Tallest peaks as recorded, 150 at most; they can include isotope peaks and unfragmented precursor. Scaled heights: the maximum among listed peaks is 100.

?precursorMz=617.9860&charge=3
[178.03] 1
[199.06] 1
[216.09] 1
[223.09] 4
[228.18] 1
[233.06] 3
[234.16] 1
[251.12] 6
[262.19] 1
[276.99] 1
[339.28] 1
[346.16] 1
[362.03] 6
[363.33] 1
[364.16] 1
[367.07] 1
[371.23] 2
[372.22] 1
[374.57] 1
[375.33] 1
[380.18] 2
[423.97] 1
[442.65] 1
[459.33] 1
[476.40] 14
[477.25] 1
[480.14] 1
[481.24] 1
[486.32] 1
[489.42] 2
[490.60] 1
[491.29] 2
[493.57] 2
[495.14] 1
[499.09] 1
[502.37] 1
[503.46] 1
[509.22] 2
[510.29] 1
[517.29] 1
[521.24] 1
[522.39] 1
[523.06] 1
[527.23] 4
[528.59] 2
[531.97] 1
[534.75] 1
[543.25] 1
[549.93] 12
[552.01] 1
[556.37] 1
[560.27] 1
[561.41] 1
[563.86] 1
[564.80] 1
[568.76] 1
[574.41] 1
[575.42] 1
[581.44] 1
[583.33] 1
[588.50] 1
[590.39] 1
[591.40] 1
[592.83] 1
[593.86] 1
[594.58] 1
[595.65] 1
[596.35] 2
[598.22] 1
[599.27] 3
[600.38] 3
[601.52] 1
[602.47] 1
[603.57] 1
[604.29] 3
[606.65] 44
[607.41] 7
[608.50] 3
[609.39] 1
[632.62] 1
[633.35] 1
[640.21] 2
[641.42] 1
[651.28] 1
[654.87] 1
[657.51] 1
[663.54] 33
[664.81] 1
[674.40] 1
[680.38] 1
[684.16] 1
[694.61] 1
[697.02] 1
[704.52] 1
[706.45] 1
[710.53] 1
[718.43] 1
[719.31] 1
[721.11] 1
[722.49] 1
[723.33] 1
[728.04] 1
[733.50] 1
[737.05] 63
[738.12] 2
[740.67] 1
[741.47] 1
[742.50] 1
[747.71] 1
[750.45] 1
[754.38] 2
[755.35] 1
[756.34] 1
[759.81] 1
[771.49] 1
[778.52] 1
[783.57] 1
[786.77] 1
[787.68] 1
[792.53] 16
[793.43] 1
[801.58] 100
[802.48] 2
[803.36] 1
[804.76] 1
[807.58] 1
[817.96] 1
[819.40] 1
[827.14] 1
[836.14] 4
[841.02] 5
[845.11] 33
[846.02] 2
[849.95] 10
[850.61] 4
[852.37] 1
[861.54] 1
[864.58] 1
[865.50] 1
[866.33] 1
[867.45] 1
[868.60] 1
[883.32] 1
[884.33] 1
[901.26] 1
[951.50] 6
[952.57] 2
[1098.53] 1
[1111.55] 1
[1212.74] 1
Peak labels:
- 491.29: y4
- 604.29: y5 +I
- 371.23: y6++ +H
- 951.50: y8 +PI
- 476.40: y8++
- 549.93: y9++ +F
- 606.65: y10++ +N
- 663.54: y11++ +I
- 737.05: y12++ +F
- 801.58: y13++ +E
- 845.11: y14++ +S
- 251.12: b2 +YS
- 380.18: b3 +E
- 527.23: b4 +F
- 640.21: b5 +I
- 792.53: y13-H2O++
- 836.14: y14-H2O++
- 233.06: b2-H2O
- 223.09: a2
- 952.57: y8 M+1
Candidate: YSEFINFPIHIWASK 99%
Modifications: none | Chemical formula: C91H126N20O22 | Mass error: +0.3 ppm | Bonds covered: 10 of 14 | Source protein: Endoplasmin homolog (KIW84_060072, A0A9D4VYL1)

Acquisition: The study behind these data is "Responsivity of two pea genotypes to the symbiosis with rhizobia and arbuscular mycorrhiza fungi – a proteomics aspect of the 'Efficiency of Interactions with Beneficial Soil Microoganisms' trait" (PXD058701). Organism of origin: Lathyrus oleraceus. Recorded for this sample: strain: k-3358 (low responsive); material: root; treatment: non-inoculated control; time: 4 weeks growth; medium: non-sterile soil. The proteins were cleaved with trypsin. MS2 spectra: CID, acquired on LTQ Orbitrap. Fragment masses are of low resolution, good to about 0.5 m/z.